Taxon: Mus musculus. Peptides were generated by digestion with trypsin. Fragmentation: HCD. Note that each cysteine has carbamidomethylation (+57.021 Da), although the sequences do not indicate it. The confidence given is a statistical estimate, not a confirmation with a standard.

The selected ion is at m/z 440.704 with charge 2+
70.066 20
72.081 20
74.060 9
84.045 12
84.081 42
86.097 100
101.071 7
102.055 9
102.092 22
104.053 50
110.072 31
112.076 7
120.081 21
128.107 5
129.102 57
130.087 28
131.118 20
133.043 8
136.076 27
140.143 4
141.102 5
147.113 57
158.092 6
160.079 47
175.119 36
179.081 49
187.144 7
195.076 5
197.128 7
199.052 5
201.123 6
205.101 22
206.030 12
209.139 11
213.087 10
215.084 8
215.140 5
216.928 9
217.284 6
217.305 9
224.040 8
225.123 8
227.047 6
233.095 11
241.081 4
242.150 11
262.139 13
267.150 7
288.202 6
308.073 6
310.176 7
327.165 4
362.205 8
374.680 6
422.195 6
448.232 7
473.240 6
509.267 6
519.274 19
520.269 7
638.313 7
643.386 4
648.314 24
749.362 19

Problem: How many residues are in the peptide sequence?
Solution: Peptide length = 7 residues.

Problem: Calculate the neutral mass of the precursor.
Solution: 879.393 Da = 2 × (m/z − 1.00728).

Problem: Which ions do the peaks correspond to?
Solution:
- 74.060: Imm-T
- 84.045: Imm-E-H2O
- 86.097: Imm-L/I
- 102.055: Imm-E
- 104.053: Imm-M
- 133.043: Imm-C(cam)
- 158.092: y1-NH3
- 175.119: y1
- 205.101: a2
- 215.084: b2-H2O
- 233.095: b2
- 288.202: y2
- 448.232: y3
- 519.274: y4
- 648.314: y5
- 749.362: y6

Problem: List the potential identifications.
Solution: MTEACIR - very high

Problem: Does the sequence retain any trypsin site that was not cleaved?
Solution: No missed cleavages.

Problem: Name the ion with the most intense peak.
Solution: The peak at m/z 86.097 is assigned to Imm-L/I, which represents the immonium ion of leucine or isoleucine.

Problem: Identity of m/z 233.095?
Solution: The signal at m/z 233.095 corresponds to b2, namely the first 2 residues (MT), charge 1+.